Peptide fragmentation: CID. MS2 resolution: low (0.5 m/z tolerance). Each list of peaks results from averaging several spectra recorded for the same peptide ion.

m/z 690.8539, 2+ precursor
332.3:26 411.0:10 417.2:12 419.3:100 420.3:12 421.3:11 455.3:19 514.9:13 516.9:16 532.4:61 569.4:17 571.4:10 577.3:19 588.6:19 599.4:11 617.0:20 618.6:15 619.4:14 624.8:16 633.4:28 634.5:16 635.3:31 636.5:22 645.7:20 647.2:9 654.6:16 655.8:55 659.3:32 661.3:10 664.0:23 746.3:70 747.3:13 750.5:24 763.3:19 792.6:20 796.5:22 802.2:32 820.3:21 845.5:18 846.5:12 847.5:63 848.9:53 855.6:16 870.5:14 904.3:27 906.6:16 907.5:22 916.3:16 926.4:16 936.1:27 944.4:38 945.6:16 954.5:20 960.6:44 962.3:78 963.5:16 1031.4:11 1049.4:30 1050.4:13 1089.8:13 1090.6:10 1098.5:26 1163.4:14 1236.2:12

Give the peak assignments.
332.3  y_3 +NAK
419.3  y_4 +S
532.4  y_5 +L
746.3  y_7 +DV
847.5  y_8 +T
960.6  y_9 +L
1089.8  y_10 +E
635.3  b_6
750.5  b_7 +D
962.3  b_9 +VL
1049.4  b_10 +S
420.3  y_4 iso1
747.3  y_7 iso1
1050.4  b_10 iso1

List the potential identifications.
GSFELTDVLSNAK
Assignment confidence: 99%
Not ruled out: none in contention

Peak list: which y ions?
y3, y4, y5, y7, y8, y9 and y10.

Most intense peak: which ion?
The m/z 419.3 peak is y_4, meaning the last 4 residues (SNAK), charge 1+.